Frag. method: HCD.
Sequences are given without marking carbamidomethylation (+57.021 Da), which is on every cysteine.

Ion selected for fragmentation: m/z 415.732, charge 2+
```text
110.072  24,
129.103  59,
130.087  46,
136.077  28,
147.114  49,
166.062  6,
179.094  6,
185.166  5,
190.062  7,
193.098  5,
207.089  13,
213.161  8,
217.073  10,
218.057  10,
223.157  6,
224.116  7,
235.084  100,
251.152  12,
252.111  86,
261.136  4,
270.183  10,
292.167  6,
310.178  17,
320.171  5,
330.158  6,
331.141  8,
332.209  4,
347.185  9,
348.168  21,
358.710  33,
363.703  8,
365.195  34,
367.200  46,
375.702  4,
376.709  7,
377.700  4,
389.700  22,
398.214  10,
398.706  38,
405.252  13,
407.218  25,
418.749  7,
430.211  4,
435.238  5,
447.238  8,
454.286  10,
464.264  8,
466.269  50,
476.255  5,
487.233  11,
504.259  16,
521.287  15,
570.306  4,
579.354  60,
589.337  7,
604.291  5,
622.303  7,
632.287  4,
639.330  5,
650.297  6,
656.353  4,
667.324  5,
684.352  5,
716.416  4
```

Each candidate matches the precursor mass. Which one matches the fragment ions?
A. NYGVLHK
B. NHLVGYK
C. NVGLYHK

NHLVGYK, option B.

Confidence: 99%
Matched peaks: 235.08 = b2-17, 252.11 = b2, 579.35 = y5, 129.10 = y1-18, 466.27 = y4, 147.11 = y1, 130.09 = y1-17, 367.20 = y3, 365.20 = b3, 358.71 = y6^2, 136.08 = imm(Y), 407.22 = precursor-17^2, 110.07 = imm(H), 348.17 = b3-17, 310.18 = y2, 504.26 = b5-17, 521.29 = b5, 251.15 = HL internal, 270.18 = LVG internal, 347.19 = b3-18, 213.16 = LV internal, 464.26 = b4, 447.24 = b4-17, 224.12 = a2, 223.16 = HL-28 internal, 292.17 = y2-18, 684.35 = b6, 185.17 = LV-28 internal, 667.32 = b6-17, 656.35 = a6, 716.42 = y6